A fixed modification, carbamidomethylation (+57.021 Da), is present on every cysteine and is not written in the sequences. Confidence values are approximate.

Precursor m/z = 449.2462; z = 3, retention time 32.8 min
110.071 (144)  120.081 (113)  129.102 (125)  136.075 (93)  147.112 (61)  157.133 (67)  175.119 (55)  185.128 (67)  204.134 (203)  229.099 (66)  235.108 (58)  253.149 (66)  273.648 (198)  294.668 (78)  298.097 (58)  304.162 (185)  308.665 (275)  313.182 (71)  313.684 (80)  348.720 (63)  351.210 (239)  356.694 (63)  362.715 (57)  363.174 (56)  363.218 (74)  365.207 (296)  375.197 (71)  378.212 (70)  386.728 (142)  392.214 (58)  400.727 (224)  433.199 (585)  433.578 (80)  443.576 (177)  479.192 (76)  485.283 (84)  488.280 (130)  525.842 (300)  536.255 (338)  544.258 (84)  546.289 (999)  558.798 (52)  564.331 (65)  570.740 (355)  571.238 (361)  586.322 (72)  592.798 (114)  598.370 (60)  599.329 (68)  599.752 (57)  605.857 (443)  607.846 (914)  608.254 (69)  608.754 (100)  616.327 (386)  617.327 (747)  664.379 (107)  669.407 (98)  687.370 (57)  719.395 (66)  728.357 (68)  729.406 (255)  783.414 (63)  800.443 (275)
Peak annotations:
y1 +R	175.119
y2 +E	304.162
y3 +E	433.199
y4 +I	546.289
y4^2	273.648
y5 +A	617.327
y9^2	564.331
y10^2 +S	607.846
b5	616.327
b5^2	308.665
b6 +L	729.406
b6^2	365.207
b7 +A	800.443
b7^2	400.727
y10-NH3^2	599.329
b6-NH3^2	356.694
b7-NH3	783.414
b7-NH3^2	392.214
prec-NH3^3	443.576
internal-LA-CO	157.133
internal-LA	185.128
internal-SRLQ	485.283
Candidate sequences:
  MSRLQLAIEER 99%
Elemental formula: C56H100N18O18S; Calculated monoisotopic mass: 1344.7184 Da; Precursor mass error: -1.2 ppm; Share of listed intensity explained: 55%; Stretches of unproven order: R3-Q5

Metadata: Experimental condition: run type: standard. Precursors were fragmented using HCD. Sample: chemically synthesised peptides.